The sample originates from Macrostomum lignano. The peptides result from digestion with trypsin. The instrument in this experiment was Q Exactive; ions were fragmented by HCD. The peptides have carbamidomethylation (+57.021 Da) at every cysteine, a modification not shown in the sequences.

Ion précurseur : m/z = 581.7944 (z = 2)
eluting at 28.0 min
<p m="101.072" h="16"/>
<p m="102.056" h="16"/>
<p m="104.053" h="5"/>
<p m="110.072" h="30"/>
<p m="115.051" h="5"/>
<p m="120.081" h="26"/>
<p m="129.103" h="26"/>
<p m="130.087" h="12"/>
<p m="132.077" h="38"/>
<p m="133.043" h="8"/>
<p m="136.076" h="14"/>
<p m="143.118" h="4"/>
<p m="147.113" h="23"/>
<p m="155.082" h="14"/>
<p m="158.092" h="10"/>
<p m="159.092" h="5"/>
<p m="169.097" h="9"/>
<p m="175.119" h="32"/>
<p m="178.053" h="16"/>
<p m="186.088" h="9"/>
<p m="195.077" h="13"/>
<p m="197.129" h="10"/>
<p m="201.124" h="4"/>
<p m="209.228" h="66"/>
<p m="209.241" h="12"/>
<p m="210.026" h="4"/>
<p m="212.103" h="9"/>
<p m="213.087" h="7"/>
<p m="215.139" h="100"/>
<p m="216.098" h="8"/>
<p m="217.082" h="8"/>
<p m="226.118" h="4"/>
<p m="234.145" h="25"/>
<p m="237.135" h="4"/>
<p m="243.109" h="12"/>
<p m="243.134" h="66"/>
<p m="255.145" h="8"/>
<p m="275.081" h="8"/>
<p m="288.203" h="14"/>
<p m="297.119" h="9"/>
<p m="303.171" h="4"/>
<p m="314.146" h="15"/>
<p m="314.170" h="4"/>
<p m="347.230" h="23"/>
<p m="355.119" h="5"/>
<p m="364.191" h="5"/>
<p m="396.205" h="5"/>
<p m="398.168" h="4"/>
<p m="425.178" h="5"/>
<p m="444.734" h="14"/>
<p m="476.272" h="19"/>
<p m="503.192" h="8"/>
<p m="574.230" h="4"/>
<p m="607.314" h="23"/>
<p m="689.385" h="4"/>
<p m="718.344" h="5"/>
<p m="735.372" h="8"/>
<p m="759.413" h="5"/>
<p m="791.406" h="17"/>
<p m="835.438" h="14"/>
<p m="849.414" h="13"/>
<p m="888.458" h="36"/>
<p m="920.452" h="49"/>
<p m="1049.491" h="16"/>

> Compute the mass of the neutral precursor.
It is 1161.574 Da, since (m/z − 1.00728) × 2 gives that value.

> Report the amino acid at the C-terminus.
The residue is lysine (K).

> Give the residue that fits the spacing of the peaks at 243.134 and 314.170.
The difference is 71.036, which corresponds to alanine (A), residue mass 71.037.

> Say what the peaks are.
147.11 y1 | 234.15 y2 | 347.23 y3 | 476.27 y4 | 607.31 y5 | 735.37 y6 | 849.41 y7 | 920.45 y8 | 1049.49 y9 | 243.13 b2 | 314.17 b3 | 129.10 y1-18 | 130.09 y1-17 | 718.34 y6-17 | 215.14 a2 | 314.15 internal-ANQ | 503.19 internal-NQME | 101.07 imm(Q) | 102.06 imm(E) | 104.05 imm(M)

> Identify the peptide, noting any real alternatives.
- IEANQMELSK | very strong, 99%